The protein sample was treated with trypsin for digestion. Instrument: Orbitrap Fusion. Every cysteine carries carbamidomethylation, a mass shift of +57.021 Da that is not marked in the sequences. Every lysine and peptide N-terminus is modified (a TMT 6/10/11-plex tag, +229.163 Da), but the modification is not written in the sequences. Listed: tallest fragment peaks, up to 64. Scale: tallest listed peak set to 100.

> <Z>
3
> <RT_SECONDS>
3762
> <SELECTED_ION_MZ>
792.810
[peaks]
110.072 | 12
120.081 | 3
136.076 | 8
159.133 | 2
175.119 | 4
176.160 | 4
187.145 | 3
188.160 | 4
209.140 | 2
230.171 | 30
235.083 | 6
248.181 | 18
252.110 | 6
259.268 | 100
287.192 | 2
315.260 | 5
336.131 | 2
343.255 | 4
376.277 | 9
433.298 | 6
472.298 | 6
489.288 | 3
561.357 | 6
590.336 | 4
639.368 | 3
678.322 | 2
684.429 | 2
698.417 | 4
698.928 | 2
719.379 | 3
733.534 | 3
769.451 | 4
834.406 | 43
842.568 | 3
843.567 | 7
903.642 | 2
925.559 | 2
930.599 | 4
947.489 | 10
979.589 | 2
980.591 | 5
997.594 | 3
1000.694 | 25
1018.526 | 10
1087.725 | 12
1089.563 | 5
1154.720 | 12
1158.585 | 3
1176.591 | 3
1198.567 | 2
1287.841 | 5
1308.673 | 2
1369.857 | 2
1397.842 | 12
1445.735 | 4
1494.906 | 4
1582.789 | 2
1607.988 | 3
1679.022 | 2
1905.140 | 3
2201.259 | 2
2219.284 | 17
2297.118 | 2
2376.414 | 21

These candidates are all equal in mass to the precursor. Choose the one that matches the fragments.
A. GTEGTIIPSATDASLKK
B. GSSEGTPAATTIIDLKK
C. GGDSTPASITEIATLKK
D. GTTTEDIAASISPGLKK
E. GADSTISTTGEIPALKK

Answer: D (GTTTEDIAASISPGLKK). Matches among the b and y ions: 3 for A, 3 for B, 3 for C, 15 for D and 3 for E.

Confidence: 90%
Marked peaks:
- whole tag, 230.171
- b1, 287.192
- y1, 376.277
- b3, 489.288
- b4, 590.336
- b5, 719.379
- y2, 733.534
- b6, 834.406
- y4, 903.642
- b7, 947.489
- y5, 1000.694
- b8, 1018.526
- y6, 1087.725
- b9, 1089.563
- b10-H2O, 1158.585
- b10, 1176.591
- y8, 1287.841
- prec, 2376.414